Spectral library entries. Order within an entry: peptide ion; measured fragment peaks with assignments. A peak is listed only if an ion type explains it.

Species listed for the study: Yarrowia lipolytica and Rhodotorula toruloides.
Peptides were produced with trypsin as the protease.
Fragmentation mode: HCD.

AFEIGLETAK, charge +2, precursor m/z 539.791
191.117(100%) (a2)
860.470(89%) (y8)
618.345(85%) (y6)
120.080(71%) (imm(F))
731.429(68%) (y7)
219.112(56%) (b2)
348.155(35%) (b3)
842.461(15%) (y8-H2O)
448.240(13%) (y4)
319.197(10%) (y3)
277.118(10%) (internal FE)
561.324(8%) (y5)
218.149(8%) (y2)
147.112(7%) (y1)
215.138(5%) (internal EI-CO)
243.133(5%) (internal EI)
249.123(4%) (internal FE-CO)
300.155(3%) (internal EIG)
Posterior probability: 99%

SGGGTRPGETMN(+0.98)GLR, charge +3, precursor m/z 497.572
673.826(100%) (y13++)
702.336(68%) (y14++)
645.314(23%) (y12++)
145.059(15%) (b2)
345.223(11%) (y3)
117.065(11%) (a2)
460.249(10%) (y4)
664.819(8%) (y13-H2O++)
616.805(8%) (y11++)
491.567(6%) (parent-H2O+++)
693.330(6%) (y14-H2O++)
975.449(6%) (y9)
591.290(5%) (y5)
692.338(4%) (y6)
566.278(3%) (y10++)
175.118(2%) (y1)
900.417(2%) (b10)
202.081(2%) (b3)
799.369(2%) (b9)
636.314(2%) (y12-H2O++)
488.231(2%) (y9++)
372.196(2%) (internal GGTR)
184.071(1%) (b3-H2O)
450.711(1%) (b10++)
296.149(1%) (y5++)
400.186(1%) (b9++)
516.253(1%) (b6)
Posterior probability: 99%

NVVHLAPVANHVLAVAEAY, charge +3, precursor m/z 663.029
718.411(100%) (b14++)
767.945(83%) (b15++)
867.983(77%) (b17++)
803.463(69%) (b16++)
182.080(59%) (y1)
682.893(36%) (b13++)
626.351(34%) (b12++)
253.117(31%) (y2)
136.075(25%) (imm(Y))
576.816(21%) (b11++)
903.502(20%) (b18++)
634.366(16%) (b6)
563.329(14%) (b5)
201.086(12%) (internal AE)
450.244(8%) (b4)
110.070(7%) (imm(H))
1015.565(6%) (b10)
901.524(5%) (b9)
272.122(3%) (internal AEA)
214.118(3%) (b2)
313.184(3%) (b3)
859.472(3%) (b17-NH3++)
186.123(3%) (a2)
173.091(2%) (internal AE-CO)
364.150(2%) (y3-H2O)
1251.689(2%) (b12)
568.305(2%) (b11-NH3++)
674.380(2%) (b13-NH3++)
618.336(2%) (internal PVANHV)
237.133(2%) (internal VH)
Posterior probability: 99%

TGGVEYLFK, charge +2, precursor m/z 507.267
855.459(100%) (y7)
912.480(90%) (y8)
699.370(76%) (y5)
159.076(52%) (b2)
216.098(37%) (b3)
131.081(34%) (a2)
294.181(33%) (y2)
798.433(28%) (y6)
570.328(27%) (y4)
287.171(22%) (a4)
129.102(20%) (y1-H2O)
498.264(18%) (parent-H2O++)
407.266(17%) (y3)
147.112(16%) (y1)
681.360(9%) (y5-H2O)
315.167(9%) (b4)
130.086(7%) (y1-NH3)
120.080(7%) (imm(F))
198.087(6%) (b3-H2O)
406.197(6%) (internal EYL)
293.113(5%) (internal EY)
157.097(5%) (internal GV)
702.346(5%) (b7-H2O)
449.204(4%) (internal GVEY)
286.139(4%) (internal GVE)
115.050(4%) (internal GG)
388.186(4%) (internal EYL-H2O)
589.260(3%) (b6-H2O)
136.075(3%) (imm(Y))
229.118(3%) (internal VE)
399.722(3%) (y6++)
607.275(3%) (b6)
276.171(3%) (y2-H2O)
426.198(3%) (b5-H2O)
343.162(2%) (internal GGVE)
553.267(2%) (internal EYLF)
849.417(2%) (b8-H2O)
Posterior probability: 99%

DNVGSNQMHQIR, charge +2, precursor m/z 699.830
1070.523(100%) (y9)
230.077(73%) (b2)
691.322(49%) (parent-NH3++)
585.299(42%) (y10++)
535.764(42%) (y9++)
553.322(28%) (y4)
416.263(27%) (y3)
926.465(21%) (y7)
1013.503(20%) (y8)
175.119(20%) (y1)
684.366(19%) (y5)
812.421(17%) (y6)
642.325(15%) (y11++)
690.828(15%) (parent-H2O++)
507.253(11%) (y8++)
1169.574(10%) (y10)
1224.524(10%) (b11)
288.203(10%) (y2)
202.084(8%) (a2)
212.066(8%) (b2-H2O)
110.071(4%) (imm(H))
Posterior probability: 99%